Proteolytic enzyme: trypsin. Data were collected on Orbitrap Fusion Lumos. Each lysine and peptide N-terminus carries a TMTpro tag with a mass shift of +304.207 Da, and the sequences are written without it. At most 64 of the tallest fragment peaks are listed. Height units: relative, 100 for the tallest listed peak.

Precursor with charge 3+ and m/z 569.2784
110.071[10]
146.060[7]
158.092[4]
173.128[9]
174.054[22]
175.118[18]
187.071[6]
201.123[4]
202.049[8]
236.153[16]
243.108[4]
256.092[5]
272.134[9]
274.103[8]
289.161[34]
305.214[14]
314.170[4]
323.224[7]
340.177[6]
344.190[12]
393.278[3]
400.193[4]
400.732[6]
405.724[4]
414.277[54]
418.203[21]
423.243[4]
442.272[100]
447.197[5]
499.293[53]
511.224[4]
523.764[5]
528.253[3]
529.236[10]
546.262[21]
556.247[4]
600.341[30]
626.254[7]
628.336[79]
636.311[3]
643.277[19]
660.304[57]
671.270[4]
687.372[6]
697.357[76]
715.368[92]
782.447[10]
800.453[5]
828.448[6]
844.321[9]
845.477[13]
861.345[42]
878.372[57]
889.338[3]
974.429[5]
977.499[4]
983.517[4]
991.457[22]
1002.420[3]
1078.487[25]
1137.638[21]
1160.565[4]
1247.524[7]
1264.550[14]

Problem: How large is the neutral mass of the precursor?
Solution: First m/z − 1.00728, then × 3: 1704.813 Da.

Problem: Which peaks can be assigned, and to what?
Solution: 175.118 (y1) | 289.161 (y2) | 418.203 (y3) | 546.262 (y4) | 660.304 (y5) | 878.372 (y6) | 991.457 (y7) | 1078.487 (y8) | 1264.550 (y10) | 442.272 (b1) | 499.293 (b2) | 628.336 (b3) | 715.368 (b4) | 828.448 (b5) | 523.764 (b6++) | 1160.565 (b7) | 158.092 (y1-NH3) | 272.134 (y2-NH3) | 400.193 (y3-H2O) | 528.253 (y4-H2O) | 529.236 (y4-NH3) | 643.277 (y5-NH3) | 861.345 (y6-NH3) | 974.429 (y7-NH3) | 1247.524 (y10-NH3) | 697.357 (b4-H2O) | 405.724 (b5-H2O++) | 414.277 (a1) | 600.341 (a3) | 687.372 (a4) | 800.453 (a5) | 173.128 (internal-SL-CO) | 187.071 (internal-GE) | 201.123 (internal-SL) | 243.108 (internal-NQ) | 256.092 (internal-GES-H2O) | 274.103 (internal-GES) | 110.071 (imm H) | 305.214 (whole tag)

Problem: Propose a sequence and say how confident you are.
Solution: HGESLW(+31.99)NQENR
Estimated confidence: 90%
Other possibilities: none found

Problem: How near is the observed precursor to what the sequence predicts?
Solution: Since the calculated m/z is 569.2786, the error works out to -0.4 ppm.